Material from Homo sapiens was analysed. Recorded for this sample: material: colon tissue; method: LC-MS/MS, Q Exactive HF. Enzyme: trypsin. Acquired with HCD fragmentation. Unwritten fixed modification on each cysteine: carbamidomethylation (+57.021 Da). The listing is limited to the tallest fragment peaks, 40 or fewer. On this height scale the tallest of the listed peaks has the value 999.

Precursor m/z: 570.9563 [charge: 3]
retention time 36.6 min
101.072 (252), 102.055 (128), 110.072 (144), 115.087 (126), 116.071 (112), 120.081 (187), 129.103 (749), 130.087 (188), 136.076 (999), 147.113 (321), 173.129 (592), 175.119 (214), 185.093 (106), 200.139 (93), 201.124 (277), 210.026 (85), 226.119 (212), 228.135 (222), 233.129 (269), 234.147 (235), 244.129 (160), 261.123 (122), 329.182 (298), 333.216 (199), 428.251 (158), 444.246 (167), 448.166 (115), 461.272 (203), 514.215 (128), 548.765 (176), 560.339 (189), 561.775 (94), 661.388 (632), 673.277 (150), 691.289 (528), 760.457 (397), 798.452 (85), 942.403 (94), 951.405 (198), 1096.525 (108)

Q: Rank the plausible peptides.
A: DKTGSSDPYVTVQVSK
Probability: 99%
Could also be: none in contention

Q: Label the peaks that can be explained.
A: 101.072: Imm-Q; 129.103: y1-H2O; 130.087: y1-NH3; 136.076: Imm-Y; 147.113: y1; 173.129: int VT-CO; 200.139: int VQ-CO; 201.124: int VT; 226.119: b2-H2O; 228.135: int VQ; 233.129: int PY-CO; 234.147: y2; 244.129: b2; 261.123: int PY; 329.182: int TVQ; 333.216: y3; 428.251: int VTVQ; 444.246: y4-NH3; 461.272: y4; 560.339: y5; 661.388: y6; 673.277: b7-H2O; 691.289: b7; 760.457: y7; 951.405: b9

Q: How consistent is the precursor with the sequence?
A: Computed m/z 570.9563, giving -0.1 ppm error.